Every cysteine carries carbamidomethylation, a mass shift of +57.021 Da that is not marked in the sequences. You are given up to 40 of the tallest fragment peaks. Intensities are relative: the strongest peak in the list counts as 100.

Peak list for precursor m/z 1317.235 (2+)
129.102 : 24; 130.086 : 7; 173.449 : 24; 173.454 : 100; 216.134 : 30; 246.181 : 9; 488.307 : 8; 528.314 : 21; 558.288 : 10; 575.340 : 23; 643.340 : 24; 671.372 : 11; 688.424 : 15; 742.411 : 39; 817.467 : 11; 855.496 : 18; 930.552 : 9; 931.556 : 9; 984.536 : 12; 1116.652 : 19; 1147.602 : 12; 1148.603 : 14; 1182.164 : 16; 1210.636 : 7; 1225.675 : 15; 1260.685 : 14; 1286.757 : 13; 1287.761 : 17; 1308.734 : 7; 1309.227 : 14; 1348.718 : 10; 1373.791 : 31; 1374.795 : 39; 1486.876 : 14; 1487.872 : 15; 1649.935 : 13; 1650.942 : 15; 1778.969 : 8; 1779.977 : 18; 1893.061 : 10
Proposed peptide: AISKQDVLEYISGLSVLELSELVK
Conf.: very strong
Mods: none
Elemental formula: C119H201N27O39
Monoisotopic mass: 2632.4575 Da
Bonds covered: 15 of 23
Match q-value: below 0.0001
Observed mass: 2632.455 Da
Residues the ladder does not order: A1-Q5, G13-L14, S15-V16, E21-L22, V23-K24
Identified fragments: y1-H2O (129.102) | y1-NH3 (130.086) | SK internal (216.134) | y2 (246.181) | y4 (488.307) | b5 (528.314) | y5 (575.340) | b6 (643.340) | y6 (688.424) | b7 (742.411) | y7 (817.467) | b8 (855.496) | y8 (930.552) | y8 iso1 (931.556) | b9 (984.536) | y10 (1116.652) | b10 (1147.602) | b10 iso1 (1148.603) | b11 (1260.685) | y12 (1286.757) | y12 iso1 (1287.761) | parent-NH3^2 (1308.734) | parent-NH3^2 iso1 (1309.227) | y13 (1373.791) | y13 iso1 (1374.795) | y14 (1486.876) | y14 iso1 (1487.872) | y15 (1649.935) | y15 iso1 (1650.942) | y16 (1778.969)

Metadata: The study covers Sulfurospirillum multivorans and Sulfurospirillum cavolei NBRC 109482. The sample: material: cells; extract: crude extract, short SDS gel cleanup. Protein cleavage by trypsin. Acquisition: HCD on Orbitrap Fusion.